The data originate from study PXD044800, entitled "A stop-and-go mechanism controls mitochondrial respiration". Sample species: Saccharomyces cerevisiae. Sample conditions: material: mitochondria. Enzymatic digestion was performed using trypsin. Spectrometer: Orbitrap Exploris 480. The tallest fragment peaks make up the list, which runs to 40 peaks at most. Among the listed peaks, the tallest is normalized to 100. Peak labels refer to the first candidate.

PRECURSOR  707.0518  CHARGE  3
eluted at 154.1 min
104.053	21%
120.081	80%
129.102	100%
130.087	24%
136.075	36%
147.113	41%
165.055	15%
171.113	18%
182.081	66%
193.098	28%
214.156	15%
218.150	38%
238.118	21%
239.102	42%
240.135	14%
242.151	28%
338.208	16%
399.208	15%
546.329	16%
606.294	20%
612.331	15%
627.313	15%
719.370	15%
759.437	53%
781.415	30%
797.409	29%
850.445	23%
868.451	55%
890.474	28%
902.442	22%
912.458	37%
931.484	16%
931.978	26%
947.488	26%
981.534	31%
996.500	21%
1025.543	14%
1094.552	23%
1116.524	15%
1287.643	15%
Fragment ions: 120.081 (imm F), 136.075 (imm Y), 182.081 (y1), 214.156 (a2), 239.102 (y2), 242.151 (b2), 338.208 (b3-17), 612.331 (b6), 797.409 (b9), 850.445 (b10-18), 868.451 (b10), 981.534 (b11), 1025.543 (y10)
Top hit: QIIAGEGAGALLTGFGPTLLGY - fairly confident
Modifications: none | Molecular formula: C98H155N23O29 | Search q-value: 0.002 | Protein: Mitochondrial phosphate carrier protein (MIR1, P23641) | Residues: 62-83 | Protein's organism: Saccharomyces cerevisiae | Measured neutral mass: 2118.134 Da | Specificity: one end was not made by the enzyme